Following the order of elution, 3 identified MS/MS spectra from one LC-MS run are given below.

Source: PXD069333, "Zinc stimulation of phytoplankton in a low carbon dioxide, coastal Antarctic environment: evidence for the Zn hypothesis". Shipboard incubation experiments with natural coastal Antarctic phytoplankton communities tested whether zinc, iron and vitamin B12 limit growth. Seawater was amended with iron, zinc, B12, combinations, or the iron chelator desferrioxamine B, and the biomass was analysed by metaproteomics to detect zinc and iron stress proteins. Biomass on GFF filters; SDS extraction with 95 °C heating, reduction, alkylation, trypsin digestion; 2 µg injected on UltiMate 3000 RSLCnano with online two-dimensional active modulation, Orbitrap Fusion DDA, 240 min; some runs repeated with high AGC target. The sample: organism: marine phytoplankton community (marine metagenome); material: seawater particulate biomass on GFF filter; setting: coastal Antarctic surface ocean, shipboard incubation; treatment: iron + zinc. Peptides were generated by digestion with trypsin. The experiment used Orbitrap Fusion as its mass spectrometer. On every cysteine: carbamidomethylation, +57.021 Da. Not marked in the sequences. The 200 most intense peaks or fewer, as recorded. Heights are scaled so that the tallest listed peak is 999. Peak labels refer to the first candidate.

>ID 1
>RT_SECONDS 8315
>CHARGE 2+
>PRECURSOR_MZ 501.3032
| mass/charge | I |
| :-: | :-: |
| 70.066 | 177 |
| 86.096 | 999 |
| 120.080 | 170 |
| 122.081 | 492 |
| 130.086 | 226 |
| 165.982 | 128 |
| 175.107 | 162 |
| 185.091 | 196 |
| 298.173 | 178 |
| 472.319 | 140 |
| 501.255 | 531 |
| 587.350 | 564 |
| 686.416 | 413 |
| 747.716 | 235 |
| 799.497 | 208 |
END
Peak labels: y4 (472.32); y5 (587.35); y6 (686.42); y7 (799.50); b2-18 (185.09); b3-18 (298.17); a2 (175.11); imm. L/I (86.10)
First choice: TTLVDALLR
ID confidence: secure, 99%
Could also be: none found
Formula: C44H80N12O14 | Calculated mass: 1000.5917 Da

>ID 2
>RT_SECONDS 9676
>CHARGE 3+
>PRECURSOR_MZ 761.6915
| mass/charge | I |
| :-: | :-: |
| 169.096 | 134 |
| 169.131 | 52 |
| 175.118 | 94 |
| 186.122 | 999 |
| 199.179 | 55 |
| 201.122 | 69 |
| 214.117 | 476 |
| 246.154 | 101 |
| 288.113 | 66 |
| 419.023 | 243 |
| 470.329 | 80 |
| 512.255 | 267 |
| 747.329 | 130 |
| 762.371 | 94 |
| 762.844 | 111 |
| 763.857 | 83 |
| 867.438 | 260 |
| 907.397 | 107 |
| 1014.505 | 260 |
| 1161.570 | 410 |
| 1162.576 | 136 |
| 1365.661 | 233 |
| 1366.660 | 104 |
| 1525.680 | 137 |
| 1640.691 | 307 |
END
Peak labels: y1 (175.12); y2 (246.15); y4 (512.26); y7 (867.44); y8 (1014.51); y9 (1161.57); y11 (1365.66); y12 (1525.68); b2 (214.12); a2 (186.12); y9 M+1 (1162.58); y11 M+1 (1366.66)
First choice: NVSGITADCGFFFNLQHEAR
ID confidence: probable, 90%
Could also be: none found
Formula: C100H147N29O31S | Calculated mass: 2282.0539 Da

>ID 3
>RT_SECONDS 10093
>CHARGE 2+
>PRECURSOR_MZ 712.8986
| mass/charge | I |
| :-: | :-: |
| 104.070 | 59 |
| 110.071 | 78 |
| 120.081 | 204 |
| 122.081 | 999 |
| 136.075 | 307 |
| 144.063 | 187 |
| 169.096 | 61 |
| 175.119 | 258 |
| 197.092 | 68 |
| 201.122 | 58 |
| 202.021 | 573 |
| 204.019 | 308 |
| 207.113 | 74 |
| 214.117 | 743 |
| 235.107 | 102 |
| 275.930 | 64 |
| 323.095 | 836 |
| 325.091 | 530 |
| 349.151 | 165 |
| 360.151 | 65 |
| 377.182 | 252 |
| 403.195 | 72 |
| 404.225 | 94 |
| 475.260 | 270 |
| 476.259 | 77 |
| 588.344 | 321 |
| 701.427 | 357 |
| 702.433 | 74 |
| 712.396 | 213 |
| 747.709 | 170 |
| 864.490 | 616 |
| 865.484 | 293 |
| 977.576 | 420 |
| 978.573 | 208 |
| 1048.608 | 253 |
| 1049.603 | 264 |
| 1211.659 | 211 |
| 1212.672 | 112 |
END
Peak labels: y1 (175.12); y4 (404.23); y5 (475.26); y6 (588.34); y7 (701.43); y8 (864.49); y9 (977.58); y10 (1048.61); y11 (1211.66); b2 (214.12); b3 (377.18); b2-17 (197.09); b3-17 (360.15); int(YA-28) (207.11); int(YA) (235.11); int(NYA) (349.15); imm. Y (136.08); y5 M+1 (476.26); y7 M+1 (702.43); y9 M+1 (978.57); y10 M+1 (1049.60); y11 M+1 (1212.67)
First choice: VNYALYLIATGAR
ID confidence: secure, 99%
Could also be: none found
Formula: C66H105N17O18 | Calculated mass: 1423.7823 Da